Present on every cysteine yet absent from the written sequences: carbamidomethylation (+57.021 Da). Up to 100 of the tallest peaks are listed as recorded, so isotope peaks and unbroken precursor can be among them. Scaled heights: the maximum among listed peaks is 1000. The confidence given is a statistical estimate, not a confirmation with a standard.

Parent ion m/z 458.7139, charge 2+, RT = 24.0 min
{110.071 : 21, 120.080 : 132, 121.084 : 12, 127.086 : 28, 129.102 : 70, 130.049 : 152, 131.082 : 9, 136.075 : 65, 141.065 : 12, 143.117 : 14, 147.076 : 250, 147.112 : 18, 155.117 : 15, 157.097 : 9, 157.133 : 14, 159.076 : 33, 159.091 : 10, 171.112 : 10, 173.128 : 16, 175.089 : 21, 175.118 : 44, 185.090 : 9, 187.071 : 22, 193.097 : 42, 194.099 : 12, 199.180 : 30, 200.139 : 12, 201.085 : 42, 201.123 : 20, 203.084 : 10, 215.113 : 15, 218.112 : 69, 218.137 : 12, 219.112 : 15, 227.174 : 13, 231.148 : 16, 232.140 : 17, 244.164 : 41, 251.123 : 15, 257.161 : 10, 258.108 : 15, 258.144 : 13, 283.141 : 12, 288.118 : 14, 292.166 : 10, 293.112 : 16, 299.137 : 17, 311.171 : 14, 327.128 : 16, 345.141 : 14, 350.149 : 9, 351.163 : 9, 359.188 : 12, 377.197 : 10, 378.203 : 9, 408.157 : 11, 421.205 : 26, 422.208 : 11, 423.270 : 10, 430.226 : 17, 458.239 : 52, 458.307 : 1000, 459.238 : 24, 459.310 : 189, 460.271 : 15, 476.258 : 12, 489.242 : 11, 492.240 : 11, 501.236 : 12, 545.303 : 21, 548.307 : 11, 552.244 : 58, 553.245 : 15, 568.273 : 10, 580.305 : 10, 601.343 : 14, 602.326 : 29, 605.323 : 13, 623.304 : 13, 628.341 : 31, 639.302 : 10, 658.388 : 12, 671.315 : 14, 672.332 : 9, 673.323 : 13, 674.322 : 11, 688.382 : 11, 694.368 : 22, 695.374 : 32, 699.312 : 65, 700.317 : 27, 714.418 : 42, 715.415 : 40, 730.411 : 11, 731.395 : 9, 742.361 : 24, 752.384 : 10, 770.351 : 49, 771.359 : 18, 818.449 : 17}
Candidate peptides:
* KYEMFAQ [90%]
Monoisotopic mass: 915.4160 Da | Intensity explained: 28% | Bonds covered: 5 of 6 | Protein match: Transitional endoplasmic reticulum ATPase (VCP, P55072) | Neutral mass: 915.413 Da | Termini: one end was not made by the enzyme
Ion assignments:
| m/z | ion |
|---|---|
| 147.08 | y1 |
| 130.05 | y1-NH3 |
| 120.08 | F immonium |
| 218.11 | y2 |
| 699.31 | b5 |
| 136.08 | Y immonium |
| 552.24 | b4 |
| 770.35 | b6 |
| 201.09 | y2-NH3 |
| 700.32 | b5 iso1 |
| 421.21 | b3 |
| 771.36 | b6 iso1 |
| 553.25 | b4 iso1 |
| 671.32 | a5 |
| 121.08 | F immonium iso1 |
| 408.16 | EMF internal |
| 422.21 | b3 iso1 |
| 292.17 | b2 |
| 350.15 | MFA internal |

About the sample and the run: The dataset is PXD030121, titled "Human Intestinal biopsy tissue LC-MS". The sample was obtained from Homo sapiens. Proteomic analysis of colon biopsy tissue from ulcerative colitis patients, comparing responders and non-responders to infliximab, and severe versus mild disease without infliximab history. The aim is to identify candidate drug targets and predictors of non-response to infliximab. Proteins were proteolysed with trypsin. Mass spectrometer: Orbitrap Exploris 480. Fragmentation method: HCD.